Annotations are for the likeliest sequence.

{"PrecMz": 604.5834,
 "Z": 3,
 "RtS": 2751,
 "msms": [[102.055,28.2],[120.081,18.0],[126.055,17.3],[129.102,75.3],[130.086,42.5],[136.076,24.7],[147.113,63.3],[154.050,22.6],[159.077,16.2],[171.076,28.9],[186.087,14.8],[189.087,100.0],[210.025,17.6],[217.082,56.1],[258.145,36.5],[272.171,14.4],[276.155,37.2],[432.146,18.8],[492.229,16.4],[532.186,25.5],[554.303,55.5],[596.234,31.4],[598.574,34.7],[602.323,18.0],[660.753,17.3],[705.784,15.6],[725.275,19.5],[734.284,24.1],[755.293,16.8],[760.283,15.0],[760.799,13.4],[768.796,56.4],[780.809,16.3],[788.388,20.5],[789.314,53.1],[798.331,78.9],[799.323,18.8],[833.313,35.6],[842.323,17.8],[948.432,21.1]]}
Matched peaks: 189.087 a2; 798.331 y13 2+; 129.102 y1-H2O; 147.113 y1; 768.796 b13 2+; 217.082 b2; 789.314 y13-H2O 2+; 130.086 y1-NH3; 276.155 y2; 258.145 y2-H2O; 833.313 b14 2+; 598.574 precursor-H2O 3+; 596.234 b10 2+; 102.055 imm. E; 120.081 imm. F; 660.753 b11 2+; 492.229 y4; 705.784 y11 2+; 760.283 b13-NH3 2+; 186.087 int. GQ
Proposed sequence: SEGQFFEAEKESEEK and a potassium ion in place of a proton (+37.956 Da), position not fixed by the fragments
Match confidence: 40%

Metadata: Sample: Marchantia polymorpha. Conditions of this sample: run type: fraction series; material: thallus with rhizoids; pooled conditions: Tak-1, Tak-2, Mpfer-1, Mpmri-1; extract: strong cation exchange fractionation; fraction: SCX fraction 7. The peptides result from digestion with trypsin. How were the spectra acquired? On Q Exactive Plus, using HCD.